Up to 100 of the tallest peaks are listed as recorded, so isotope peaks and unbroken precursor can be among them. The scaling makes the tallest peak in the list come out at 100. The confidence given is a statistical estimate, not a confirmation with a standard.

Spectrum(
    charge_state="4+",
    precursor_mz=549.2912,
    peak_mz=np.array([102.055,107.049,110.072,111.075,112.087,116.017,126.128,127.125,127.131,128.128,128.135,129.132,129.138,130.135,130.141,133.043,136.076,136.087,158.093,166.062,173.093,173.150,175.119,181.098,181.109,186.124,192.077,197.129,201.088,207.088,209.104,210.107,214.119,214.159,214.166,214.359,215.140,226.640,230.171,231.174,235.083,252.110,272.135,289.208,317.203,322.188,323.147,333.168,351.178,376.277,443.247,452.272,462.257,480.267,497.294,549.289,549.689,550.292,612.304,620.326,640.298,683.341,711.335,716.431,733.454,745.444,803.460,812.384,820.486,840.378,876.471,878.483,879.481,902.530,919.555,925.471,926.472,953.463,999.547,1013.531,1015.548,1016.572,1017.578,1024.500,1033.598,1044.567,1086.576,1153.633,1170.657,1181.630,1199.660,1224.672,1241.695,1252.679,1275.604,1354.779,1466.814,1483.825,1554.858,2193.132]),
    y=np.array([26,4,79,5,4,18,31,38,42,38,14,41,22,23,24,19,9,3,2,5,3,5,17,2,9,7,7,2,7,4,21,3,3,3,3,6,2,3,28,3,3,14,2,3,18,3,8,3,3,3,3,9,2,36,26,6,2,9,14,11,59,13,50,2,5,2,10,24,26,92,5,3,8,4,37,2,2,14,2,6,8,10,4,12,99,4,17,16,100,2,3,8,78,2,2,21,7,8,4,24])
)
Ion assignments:
| m/z | ion |
|---|---|
| 175.119 | y_1 +R |
| 733.454 | y_4 +SK[+229.1629]N |
| 820.486 | y_5 +S |
| 919.555 | y_6 +V |
| 1033.598 | y_7 +N |
| 1170.657 | y_8 +H |
| 1241.695 | y_9 +A |
| 1354.779 | y_10 +I |
| 1483.825 | y_11 +E |
| 1554.858 | y_12 +A |
| 317.203 | b_1 +[+229.1629]-S |
| 480.267 | b_2 +Y |
| 640.298 | b_3 +C[+57.0215] |
| 711.335 | b_4 +A |
| 840.378 | b_5 +E |
| 953.463 | b_6 +I |
| 1024.500 | b_7 +A |
| 1275.604 | b_9 +HN |
| 158.093 | y_1-NH3 |
| 272.135 | y_2-NH3 |
| 716.431 | y_4-NH3 |
| 803.460 | y_5-NH3 |
| 902.530 | y_6-NH3 |
| 1016.572 | y_7-NH3 |
| 1153.633 | y_8-NH3 |
| 1224.672 | y_9-NH3 |
| 462.257 | b_2-H2O |
| 289.208 | a_1 |
| 612.304 | a_3 |
| 683.341 | a_4 |
| 812.384 | a_5 |
| 925.471 | a_6 |
| 549.289 | p^4+ |
| 173.093 | int(AE-CO) |
| 181.109 | int(AH-CO) |
| 186.124 | int(NV-CO) |
| 201.088 | int(AE) |
| 209.104 | int(AH) |
| 214.119 | int(NV) |
| 252.110 | int(HN) |
| 322.188 | int(IAH) |
| 323.147 | int(AHN) |
| 351.178 | int(HNV) |
| 102.055 | imm. E |
| 110.072 | imm. H |
| 112.087 | imm. R-NH3 |
| 133.043 | imm. C(cam) |
| 136.076 | imm. Y |
| 230.171 | tag ion |
| 126.128 | tag reporter |
| 127.125 | tag reporter |
| 127.131 | tag reporter |
| 128.128 | tag reporter |
| 128.135 | tag reporter |
| 129.132 | tag reporter |
| 129.138 | tag reporter |
| 130.135 | tag reporter |
| 130.141 | tag reporter |
| 111.075 | imm. H 13C |
| 210.107 | int(AH) 13C |
| 231.174 | tag ion 13C |
| 926.472 | a_6 13C |
| 1017.578 | y_7-NH3 13C |
Call: [+229.1629]-SYC[+57.0215]AEIAHNVSSK[+229.1629]NR (0.99)
Precursor mass error: -0.4 ppm | Intensity explained: 85% | From protein: Large ribosomal subunit protein eL32 (RPL32, P62910) | Species: Homo sapiens | Measured neutral mass: 2193.136 Da

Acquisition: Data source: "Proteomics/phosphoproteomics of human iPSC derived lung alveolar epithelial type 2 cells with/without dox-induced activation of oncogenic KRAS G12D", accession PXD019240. Species sampled: Homo sapiens. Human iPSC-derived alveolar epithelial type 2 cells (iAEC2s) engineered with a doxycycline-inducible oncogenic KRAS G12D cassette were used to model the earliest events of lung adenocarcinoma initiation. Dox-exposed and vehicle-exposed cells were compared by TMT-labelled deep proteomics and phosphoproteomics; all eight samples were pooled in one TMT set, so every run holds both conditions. Sample conditions: strain: iPSC line with NKX2-1 GFP and SFTPC tdTomato reporters; material: iPSC-derived alveolar epithelial type 2 cells; genotype: doxycycline-inducible KRAS G12D in AAVS1; extract: whole proteome; tmt mix: doxycycline vs vehicle. Enzyme: trypsin. Instrument | Q Exactive HF-X. Peaks come from MaxQuant's processed lists, in which most multiply charged fragments are given as 1+.